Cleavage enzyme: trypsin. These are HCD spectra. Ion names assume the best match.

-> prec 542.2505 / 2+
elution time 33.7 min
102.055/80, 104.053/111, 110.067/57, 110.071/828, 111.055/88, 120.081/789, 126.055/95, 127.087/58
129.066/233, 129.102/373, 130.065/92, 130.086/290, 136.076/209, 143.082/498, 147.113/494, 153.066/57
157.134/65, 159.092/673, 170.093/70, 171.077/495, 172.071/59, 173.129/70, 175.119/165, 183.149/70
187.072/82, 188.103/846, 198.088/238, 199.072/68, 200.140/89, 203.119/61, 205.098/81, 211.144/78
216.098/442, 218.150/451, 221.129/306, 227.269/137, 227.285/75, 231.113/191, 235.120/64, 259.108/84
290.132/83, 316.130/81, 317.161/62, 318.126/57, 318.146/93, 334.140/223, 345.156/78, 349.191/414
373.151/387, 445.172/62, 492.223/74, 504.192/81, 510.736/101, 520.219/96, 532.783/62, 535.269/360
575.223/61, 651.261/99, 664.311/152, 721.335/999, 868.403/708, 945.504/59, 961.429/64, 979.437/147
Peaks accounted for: 102.055 Imm-E, 104.053 Imm-M, 120.081 Imm-F, 129.102 y1-H2O, 130.086 y1-NH3, 147.113 y1, 159.092 Imm-W, 187.072 internal-GE, 188.103 a2, 198.088 b2-H2O, 199.072 b2-NH3, 200.140 y2-H2O, 205.098 internal-FG, 216.098 b2, 218.150 y2, 290.132 internal-WM-CO, 316.130 internal-EW, 318.126 internal-WM, 334.140 internal-FGE, 345.156 b3-H2O, 349.191 y3, 373.151 internal-GEW, 504.192 internal-GEWM, 520.219 internal-FGEW, 535.269 y4, 664.311 y5, 721.335 y6, 868.403 y7
Top candidate: NTFGEWMAK
How sure: 99%
Molecular formula: C49H70N12O14S
Monoisotopic mass: 1082.4855 Da
Precursor mass error: +0.9 ppm
Explained intensity: 63%
Backbone bonds with an ion: 7 of 8
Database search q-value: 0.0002
Precursor neutral mass: 1082.486 Da
Termini: one end was not made by the enzyme